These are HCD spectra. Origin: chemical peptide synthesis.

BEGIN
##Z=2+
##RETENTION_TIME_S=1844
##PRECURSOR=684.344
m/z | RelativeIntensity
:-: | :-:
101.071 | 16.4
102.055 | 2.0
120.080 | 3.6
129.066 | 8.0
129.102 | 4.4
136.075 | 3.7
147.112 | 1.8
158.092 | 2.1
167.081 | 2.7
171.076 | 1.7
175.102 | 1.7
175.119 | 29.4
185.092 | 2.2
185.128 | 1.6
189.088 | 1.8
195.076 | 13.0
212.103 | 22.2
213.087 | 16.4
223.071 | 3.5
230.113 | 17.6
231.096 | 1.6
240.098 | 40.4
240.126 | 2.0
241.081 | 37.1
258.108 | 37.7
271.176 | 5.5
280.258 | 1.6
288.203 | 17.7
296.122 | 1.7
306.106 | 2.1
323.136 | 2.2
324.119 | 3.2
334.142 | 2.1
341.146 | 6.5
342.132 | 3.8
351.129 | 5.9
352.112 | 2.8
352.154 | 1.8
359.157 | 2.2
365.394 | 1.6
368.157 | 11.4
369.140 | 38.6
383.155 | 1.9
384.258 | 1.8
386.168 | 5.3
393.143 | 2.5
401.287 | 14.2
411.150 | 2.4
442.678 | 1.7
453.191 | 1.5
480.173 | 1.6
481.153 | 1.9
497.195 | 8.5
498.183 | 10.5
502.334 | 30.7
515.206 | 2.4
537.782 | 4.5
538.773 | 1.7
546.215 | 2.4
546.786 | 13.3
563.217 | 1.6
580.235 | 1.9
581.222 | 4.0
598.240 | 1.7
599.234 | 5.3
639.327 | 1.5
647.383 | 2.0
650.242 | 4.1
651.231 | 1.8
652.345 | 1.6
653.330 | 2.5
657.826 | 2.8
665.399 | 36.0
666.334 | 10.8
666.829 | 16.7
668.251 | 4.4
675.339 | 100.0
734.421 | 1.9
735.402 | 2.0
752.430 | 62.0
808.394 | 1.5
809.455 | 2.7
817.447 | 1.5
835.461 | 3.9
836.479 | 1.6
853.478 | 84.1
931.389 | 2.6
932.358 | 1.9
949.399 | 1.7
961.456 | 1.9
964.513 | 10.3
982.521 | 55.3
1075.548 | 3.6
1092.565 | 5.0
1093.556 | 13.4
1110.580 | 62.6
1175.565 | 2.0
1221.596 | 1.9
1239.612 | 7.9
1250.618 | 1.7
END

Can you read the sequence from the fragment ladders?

Precursor m/z 684.344 at 2+ works out to 1366.673 Da neutral mass.

y ladder from the C-terminus, baseline water + proton = 19.018:
y1 175.119: +156.101 = R
y2 288.203: +113.084 = L/I
y3 401.287: +113.084 = L/I
y4 502.334: +101.047 = T
y5 665.399: +163.065 = Y
y6 752.430: +87.031 = S
y7 853.478: +101.048 = T
y8 982.521: +129.043 = E
y9 1110.580: +128.059 = Q
y10 1239.612: +129.032 = E
MH+ - last y ion: 128.07 = Q

b series, read from the N-terminus, starting from a proton (1.007):
b2 258.108: +257.101 = a gap that fits A + W, or C(+57.02) + P, or E + Q (order open)
b3 386.168: +128.060 = Q
b4 515.206: +129.038 = E

The matching sequence is QEQETSYTILR, which has a calculated mass of 1366.673 Da. Telling L from I takes more than these masses.

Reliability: 99%
Ion assignments: 675.339 -> precursor-H2O^2+, 853.478 -> y7, 1110.580 -> y9, 752.430 -> y6, 982.521 -> y8, 240.098 -> b2-H2O, 369.140 -> b3-NH3, 258.108 -> b2, 241.081 -> b2-NH3, 665.399 -> y5, 502.334 -> y4, 175.119 -> y1, 288.203 -> y2, 230.113 -> a2, 101.071 -> a1, 213.087 -> ET-H2O internal, 401.287 -> y3, 1093.556 -> y9-NH3, 546.786 -> y9-H2O^2+, 368.157 -> b3-H2O, 498.183 -> b4-NH3, 964.513 -> y8-H2O, 497.195 -> b4-H2O, 1239.612 -> y10, 341.146 -> QET-H2O internal, 271.176 -> y2-NH3, 599.234 -> b5-NH3, 386.168 -> b3, 1092.565 -> y9-H2O, 835.461 -> y7-H2O, 136.075 -> imm Y, 515.206 -> b4, 359.157 -> QET internal, 158.092 -> y1-NH3, 102.055 -> imm E, 647.383 -> y5-H2O, 735.402 -> y6-NH3, 1175.565 -> b10-H2O, 734.421 -> y6-H2O, 384.258 -> y3-NH3, 189.088 -> TS internal, 171.076 -> TS-H2O internal, 231.096 -> ET internal